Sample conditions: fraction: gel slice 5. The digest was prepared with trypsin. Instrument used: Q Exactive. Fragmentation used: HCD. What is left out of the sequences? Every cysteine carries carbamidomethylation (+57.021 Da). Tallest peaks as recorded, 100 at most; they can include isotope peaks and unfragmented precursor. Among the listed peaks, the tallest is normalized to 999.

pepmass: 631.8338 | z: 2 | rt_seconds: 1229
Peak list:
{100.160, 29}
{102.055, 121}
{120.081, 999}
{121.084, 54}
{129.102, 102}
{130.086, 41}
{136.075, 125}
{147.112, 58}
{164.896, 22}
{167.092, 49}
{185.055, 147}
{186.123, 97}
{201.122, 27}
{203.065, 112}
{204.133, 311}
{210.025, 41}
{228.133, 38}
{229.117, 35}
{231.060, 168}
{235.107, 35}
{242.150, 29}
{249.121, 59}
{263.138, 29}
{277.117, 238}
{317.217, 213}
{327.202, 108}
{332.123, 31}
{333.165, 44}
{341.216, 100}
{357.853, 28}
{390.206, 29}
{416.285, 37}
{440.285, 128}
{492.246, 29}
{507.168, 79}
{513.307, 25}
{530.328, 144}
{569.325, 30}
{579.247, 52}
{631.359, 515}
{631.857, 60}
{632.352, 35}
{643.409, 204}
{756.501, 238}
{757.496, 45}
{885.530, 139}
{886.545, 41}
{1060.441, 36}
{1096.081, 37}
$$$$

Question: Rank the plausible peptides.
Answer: DDFELLNVIGK, 99%

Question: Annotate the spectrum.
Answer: {"120.081": "imm F", "204.133": "y2", "277.117": "int(FE)", "756.501": "y7", "317.217": "y3", "643.409": "y6", "231.060": "b2", "530.328": "y5", "885.530": "y8", "440.285": "int(LLNV)", "102.055": "imm E", "203.065": "a2", "327.202": "int(LNV)", "129.102": "y1-H2O", "341.216": "int(LLN)", "186.123": "y2-H2O", "507.168": "b4", "249.121": "int(FE-CO)", "147.112": "y1", "121.084": "imm F isotope", "130.086": "y1-NH3", "228.133": "int(LN)", "416.285": "y4"}

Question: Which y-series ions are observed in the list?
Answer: y1, y2, y3, y4, y5, y6, y7 and y8.

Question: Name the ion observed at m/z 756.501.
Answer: m/z 756.501 is y7: the last 7 residues (LLNVIGK), charge 1+.

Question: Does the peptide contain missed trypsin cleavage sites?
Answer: Zero.

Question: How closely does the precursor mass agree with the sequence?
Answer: The calculated m/z comes out at 631.8350, for an error of -1.9 ppm.